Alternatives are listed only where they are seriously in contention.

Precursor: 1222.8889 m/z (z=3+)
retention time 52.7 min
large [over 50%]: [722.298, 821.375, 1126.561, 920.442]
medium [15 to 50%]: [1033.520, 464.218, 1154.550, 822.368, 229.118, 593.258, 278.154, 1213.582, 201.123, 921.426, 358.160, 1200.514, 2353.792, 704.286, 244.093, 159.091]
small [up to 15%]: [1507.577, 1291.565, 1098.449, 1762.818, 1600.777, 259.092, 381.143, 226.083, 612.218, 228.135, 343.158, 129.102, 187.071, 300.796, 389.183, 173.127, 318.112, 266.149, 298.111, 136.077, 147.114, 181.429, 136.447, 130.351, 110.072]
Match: VEEMVQNHMTYSLQDVGGDANWQLVVEEGEMK with an M+1 precursor
Chance of being right: 45%
Lower-ranked matches: VEEMVQN[Deamidated]HMTYSLQDVGGDANWQLVVEEGEMK (15%); VEEMVQNHMTYSLQDVGGDAN[Deamidated]WQLVVEEGEMK (10%); VEEMVQ[Deamidated]NHMTYSLQDVGGDANWQLVVEEGEMK (10%)
From protein: Ceramide transfer protein (CERT1, Q9Y5P4) | Protein's organism: Homo sapiens
Assignments, assuming the first: 147.11 -> y1, 278.15 -> y2, 464.22 -> y4, 593.26 -> y5, 722.30 -> y6, 821.38 -> y7, 920.44 -> y8, 1033.52 -> y9, 229.12 -> b2, 358.16 -> b3, 129.10 -> y1-H2O, 389.18 -> y3-H2O, 704.29 -> y6-H2O, 201.12 -> a2, 187.07 -> internal DA, 228.14 -> internal VQ, 244.09 -> internal QD, 259.09 -> internal EE, 318.11 -> internal GEM, 110.07 -> imm. H, 136.08 -> imm. Y, 159.09 -> imm. W

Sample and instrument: The material is from Homo sapiens. The experiment used HCD for fragmentation.